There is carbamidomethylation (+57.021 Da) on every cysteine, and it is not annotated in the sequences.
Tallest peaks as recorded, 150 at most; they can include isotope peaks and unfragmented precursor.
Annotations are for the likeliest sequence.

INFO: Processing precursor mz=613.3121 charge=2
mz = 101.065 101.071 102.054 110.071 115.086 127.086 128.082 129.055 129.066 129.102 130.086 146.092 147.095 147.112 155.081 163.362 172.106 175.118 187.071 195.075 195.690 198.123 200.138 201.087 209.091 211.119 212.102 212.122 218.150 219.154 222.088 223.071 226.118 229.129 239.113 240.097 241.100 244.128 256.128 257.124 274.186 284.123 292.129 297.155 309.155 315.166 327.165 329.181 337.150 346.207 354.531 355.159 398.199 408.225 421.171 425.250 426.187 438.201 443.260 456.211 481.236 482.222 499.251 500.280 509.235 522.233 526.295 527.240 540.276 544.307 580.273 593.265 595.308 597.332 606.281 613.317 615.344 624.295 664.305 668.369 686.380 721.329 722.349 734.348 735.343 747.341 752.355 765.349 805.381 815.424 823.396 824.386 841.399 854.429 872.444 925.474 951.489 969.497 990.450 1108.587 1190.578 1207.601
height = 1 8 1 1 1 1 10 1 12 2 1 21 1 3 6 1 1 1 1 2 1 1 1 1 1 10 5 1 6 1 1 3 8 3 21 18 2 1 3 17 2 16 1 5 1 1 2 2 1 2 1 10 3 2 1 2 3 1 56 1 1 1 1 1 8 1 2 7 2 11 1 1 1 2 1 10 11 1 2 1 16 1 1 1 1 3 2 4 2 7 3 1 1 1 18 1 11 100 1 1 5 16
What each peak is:
- 969.497: y10+
- 443.260: y4+
- 239.113: b2-H2O+
- 872.444: y9+
- 240.097: b2-NH3+
- 257.124: b2+
- 284.123: int. PGE
- 686.380: y7+
- 951.489: y10-H2O+
- 615.344: y6+
- 544.307: y5+
- 355.159: int. PGEA
- 226.118: int. QP
- 101.071: a1+
- 815.424: y8+
- 155.081: int. PG
- 218.150: y2+
- 297.155: int. PQA
- 765.349: b8-H2O+
- 229.129: a2+
- 398.199: int. ATPQ
- 147.112: y1+
- 540.276: y11-H2O++
- 129.102: y1-H2O+
- 597.332: y6-H2O+
- 346.207: y3+
- 425.250: y4-H2O+
- 664.305: b7-H2O+
- 241.100: b2-NH3+ M+1
- 327.165: int. TPQ
- 329.181: y3-NH3+
- 526.295: y5-H2O+
- 854.429: y9-H2O+
- 337.150: b3-NH3+
- 130.086: y1-NH3+
- 593.265: b6-H2O+
- 309.155: int. TPQ-H2O
- 127.086: int. PG-CO
- 200.138: y2-H2O+
- 668.369: y7-H2O+
- 187.071: int. GE
- 198.123: int. QP-CO
- 219.154: y2+ M+1
- 244.128: int. AAT
- 522.233: b5-H2O+
- 201.087: int. EA
- 102.054: imm E
Sequence: QQPGEAATPQAK (99%)
Mods: none
Elemental formula: C51H84N16O19
Calculated mass: 1224.6099 Da
Share of listed intensity explained: 72%
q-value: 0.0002
Measured neutral mass: 1224.610 Da
Order taken from the database: none

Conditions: The enzyme used for digestion was trypsin. Measured on Orbitrap Fusion Lumos.